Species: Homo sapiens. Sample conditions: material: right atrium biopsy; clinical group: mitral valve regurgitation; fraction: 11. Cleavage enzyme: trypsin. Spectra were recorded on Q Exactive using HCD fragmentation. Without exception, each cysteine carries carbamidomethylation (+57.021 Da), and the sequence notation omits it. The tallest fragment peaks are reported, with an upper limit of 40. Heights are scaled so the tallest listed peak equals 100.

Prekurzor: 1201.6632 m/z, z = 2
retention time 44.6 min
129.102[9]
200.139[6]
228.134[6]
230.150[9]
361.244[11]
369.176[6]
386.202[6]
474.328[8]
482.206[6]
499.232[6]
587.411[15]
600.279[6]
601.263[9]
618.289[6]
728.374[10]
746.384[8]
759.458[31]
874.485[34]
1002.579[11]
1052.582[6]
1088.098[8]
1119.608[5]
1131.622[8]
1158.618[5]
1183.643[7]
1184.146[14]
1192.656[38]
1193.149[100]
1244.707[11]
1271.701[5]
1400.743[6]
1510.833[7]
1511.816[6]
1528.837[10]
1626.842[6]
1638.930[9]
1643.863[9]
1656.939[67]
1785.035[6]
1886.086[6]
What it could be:
  QVASMTKPTTIIEKN[Deamidated]GDILTLK, 99%
Mods: deamidation on N15
Mass error: -0.8 ppm
Matched intensity: 95%
Protein: Fatty acid-binding protein, heart (FABP3, P05413)
Protein positions: 32-53
Peaks accounted for: 1193.149 precursor-NH3²⁺, 1656.939 y15, 1192.656 precursor-H2O²⁺, 874.485 y8, 759.458 y7, 587.411 y5, 1002.579 y9, 1244.707 y11, 361.244 y3, 728.374 b7-H2O, 1528.837 b14, 230.150 internal TK, 1643.863 b15, 601.263 b6-NH3, 1638.930 y15-H2O, 129.102 y1-H2O, 746.384 b7, 1131.622 y10, 1088.098 y20²⁺, 474.328 y4, 1510.833 b14-H2O, 1785.035 y16, 600.279 b6-H2O, 1400.743 b13, 499.232 b5-H2O, 369.176 b4-NH3, 1511.816 b14-NH3, 1626.842 b15-NH3, 386.202 b4, 618.289 b6, 200.139 a2, 1052.582 y19²⁺, 228.134 b2, 1886.086 y17, 1158.618 b11, 1271.701 b12, 1119.608 b21-H2O²⁺